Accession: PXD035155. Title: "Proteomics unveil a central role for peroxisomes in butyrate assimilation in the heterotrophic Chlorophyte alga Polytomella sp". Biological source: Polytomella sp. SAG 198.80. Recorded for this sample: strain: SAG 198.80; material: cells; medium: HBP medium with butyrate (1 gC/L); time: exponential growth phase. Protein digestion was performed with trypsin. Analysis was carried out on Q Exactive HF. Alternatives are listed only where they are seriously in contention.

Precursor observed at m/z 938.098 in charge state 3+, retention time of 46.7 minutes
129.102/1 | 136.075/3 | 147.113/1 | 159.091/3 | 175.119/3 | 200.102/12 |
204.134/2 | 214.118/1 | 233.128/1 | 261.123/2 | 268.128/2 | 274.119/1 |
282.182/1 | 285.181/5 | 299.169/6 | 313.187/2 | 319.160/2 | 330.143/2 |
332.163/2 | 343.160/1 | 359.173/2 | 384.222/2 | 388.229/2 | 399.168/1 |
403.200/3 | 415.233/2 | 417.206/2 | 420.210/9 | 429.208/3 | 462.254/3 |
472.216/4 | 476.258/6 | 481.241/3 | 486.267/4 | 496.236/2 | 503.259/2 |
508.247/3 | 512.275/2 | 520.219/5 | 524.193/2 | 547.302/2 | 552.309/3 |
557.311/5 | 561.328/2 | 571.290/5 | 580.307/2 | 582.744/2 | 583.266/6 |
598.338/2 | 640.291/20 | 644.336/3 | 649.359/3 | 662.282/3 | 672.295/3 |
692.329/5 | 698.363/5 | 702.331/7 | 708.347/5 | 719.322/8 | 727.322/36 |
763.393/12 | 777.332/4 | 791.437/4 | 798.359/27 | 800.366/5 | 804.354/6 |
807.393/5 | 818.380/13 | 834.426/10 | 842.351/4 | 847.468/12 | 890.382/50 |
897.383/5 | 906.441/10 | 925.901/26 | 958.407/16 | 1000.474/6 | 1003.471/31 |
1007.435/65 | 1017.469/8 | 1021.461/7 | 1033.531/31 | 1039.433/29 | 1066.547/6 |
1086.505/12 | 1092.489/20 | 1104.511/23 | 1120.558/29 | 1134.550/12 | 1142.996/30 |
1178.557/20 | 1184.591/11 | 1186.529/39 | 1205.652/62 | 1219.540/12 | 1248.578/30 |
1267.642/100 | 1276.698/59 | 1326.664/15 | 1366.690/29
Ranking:
#1 AQVPYC[+57.0215]VSLSWSADGSTLYSGYTDGK - high, 99%
Elemental formula: C124H182N30O43S | Explained intensity: 25% | Bonds covered: 15 of 25 | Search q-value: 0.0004 | Protein match: Guanine nucleotide-binding protein subunit beta-like protein (PPAR00522_LOCUS1000, A0A7S0UK89)
Peak annotations: 129.10 (y1-18) | 136.08 (Y immonium) | 147.11 (y1) | 159.09 (W immonium) | 200.10 (b2) | 204.13 (y2) | 299.17 (b3) | 319.16 (y3) | 420.21 (y4) | 520.22 (internal VPYC[+57.0215]) | 583.27 (y5) | 640.29 (y6) | 719.32 (b6) | 727.32 (y7) | 800.37 (b7-18) | 818.38 (b7) | 890.38 (y8) | 1000.47 (b9-18) | 1003.47 (y9) | 1086.51 (y10-18) | 1104.51 (y10) | 1248.58 (y12)